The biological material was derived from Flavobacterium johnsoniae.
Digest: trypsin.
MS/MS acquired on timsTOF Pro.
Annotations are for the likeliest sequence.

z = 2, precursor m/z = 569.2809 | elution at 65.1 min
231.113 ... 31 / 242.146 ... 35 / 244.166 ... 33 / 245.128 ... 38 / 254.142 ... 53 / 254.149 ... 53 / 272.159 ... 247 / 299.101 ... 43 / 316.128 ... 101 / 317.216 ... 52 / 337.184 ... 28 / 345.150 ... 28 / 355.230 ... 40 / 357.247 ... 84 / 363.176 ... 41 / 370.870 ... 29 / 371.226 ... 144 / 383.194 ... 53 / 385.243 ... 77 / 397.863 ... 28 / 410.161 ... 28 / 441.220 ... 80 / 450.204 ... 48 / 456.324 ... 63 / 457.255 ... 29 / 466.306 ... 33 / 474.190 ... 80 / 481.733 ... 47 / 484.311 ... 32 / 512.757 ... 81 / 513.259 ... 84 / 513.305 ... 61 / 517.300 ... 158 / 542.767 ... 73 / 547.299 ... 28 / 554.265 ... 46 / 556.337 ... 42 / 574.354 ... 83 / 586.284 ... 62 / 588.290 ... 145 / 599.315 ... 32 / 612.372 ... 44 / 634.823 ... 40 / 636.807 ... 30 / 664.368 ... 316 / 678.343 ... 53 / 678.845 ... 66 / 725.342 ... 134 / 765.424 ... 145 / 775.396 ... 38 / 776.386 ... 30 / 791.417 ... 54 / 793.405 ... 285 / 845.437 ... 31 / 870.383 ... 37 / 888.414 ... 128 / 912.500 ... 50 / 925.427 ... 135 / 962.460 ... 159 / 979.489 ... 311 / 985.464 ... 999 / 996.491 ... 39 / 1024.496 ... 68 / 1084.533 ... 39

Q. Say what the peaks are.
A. 664.368 y6, 979.489 y8, 793.405 y7, 962.460 y8-NH3, 517.300 y5, 474.190 b4, 317.216 y3, 481.733 y8-NH3^2, 775.396 y7-H2O, 776.386 y7-NH3, 345.150 b3

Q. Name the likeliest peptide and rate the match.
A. SAWEFAELGK
Confidence: confident

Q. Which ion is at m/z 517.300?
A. The peak at m/z 517.300 comes from y5, that is, the last 5 residues (AELGK), charge 1+.